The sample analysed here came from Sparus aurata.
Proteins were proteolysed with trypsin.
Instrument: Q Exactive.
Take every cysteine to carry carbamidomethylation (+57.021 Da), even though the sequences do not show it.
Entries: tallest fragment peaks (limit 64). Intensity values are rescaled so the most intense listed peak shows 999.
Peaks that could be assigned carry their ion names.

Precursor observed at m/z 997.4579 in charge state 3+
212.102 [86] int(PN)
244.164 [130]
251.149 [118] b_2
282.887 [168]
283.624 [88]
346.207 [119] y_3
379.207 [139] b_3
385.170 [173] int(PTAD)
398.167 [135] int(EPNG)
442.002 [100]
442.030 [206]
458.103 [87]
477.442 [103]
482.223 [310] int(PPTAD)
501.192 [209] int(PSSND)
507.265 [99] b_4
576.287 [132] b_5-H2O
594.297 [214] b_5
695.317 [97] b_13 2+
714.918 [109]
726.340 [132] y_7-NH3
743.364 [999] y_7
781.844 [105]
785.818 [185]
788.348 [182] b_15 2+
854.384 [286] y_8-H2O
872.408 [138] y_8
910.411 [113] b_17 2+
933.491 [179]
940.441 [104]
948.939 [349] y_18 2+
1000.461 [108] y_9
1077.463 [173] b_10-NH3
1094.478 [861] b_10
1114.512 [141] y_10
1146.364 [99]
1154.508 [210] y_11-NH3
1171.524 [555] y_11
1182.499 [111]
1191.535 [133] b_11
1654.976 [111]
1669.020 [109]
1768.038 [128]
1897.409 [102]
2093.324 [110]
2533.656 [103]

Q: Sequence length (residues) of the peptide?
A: 28 residues in total.

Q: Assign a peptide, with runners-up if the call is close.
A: LHQQSPSSNDPPTADMLGNQEPNGEAQK
Posterior probability: 0.99

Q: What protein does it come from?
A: Huntingtin (HTT, A0A671YLK0), residues 1686 to 1713.

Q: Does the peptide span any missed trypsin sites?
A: No, none.

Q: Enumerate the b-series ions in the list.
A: b2, b3, b4, b5, b10, b11, b13, b15 and b17.